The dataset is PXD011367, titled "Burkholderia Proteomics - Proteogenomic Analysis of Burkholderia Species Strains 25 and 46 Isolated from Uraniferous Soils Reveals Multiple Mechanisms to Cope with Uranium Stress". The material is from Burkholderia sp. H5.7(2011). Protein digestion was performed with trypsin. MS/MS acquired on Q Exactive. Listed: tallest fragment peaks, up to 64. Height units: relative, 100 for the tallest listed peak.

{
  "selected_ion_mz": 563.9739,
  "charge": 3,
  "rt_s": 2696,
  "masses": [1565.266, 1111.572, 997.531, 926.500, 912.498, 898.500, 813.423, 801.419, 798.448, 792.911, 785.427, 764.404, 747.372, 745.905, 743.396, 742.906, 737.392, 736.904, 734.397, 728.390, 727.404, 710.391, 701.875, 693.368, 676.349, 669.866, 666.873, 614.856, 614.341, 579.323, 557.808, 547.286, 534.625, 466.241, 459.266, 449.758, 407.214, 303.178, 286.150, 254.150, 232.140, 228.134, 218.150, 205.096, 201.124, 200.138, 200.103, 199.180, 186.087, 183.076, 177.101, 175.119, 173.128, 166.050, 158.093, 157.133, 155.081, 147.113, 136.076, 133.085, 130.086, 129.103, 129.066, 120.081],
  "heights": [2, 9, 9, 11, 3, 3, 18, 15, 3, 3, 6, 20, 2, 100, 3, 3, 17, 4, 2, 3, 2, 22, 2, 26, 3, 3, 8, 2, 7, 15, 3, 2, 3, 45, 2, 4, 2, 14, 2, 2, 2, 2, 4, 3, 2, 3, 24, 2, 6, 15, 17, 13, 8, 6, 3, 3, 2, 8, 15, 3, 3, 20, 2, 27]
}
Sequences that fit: {"AQASLRDAIANLYAGR": 0.99}
Modifications: none
Calculated mass: 1688.8958 Da
Error: +2.4 ppm
Intensity explained: 71%
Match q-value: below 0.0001
Peak identities:
745.905,y14^2+
466.241,y4
693.368,y6
200.103,b2
710.391,y13^2+
764.404,y7
813.423,b8
737.392,y14-17^2+
801.419,y15-17^2+
183.076,b2-17
136.076,immonium Y
579.323,y5
303.178,y3
175.119,y1
926.500,b9
666.873,y12^2+
173.128,internal SL-28
186.087,internal AN
785.427,a8
736.904,y14-18^2+
158.093,y1-17
200.138,internal NL-28
228.134,internal NL
701.875,y13-17^2+
747.372,y7-17
232.140,y2
407.214,b8^2+
129.066,internal AG
201.124,internal SL
547.286,b11-18^2+
286.150,y3-17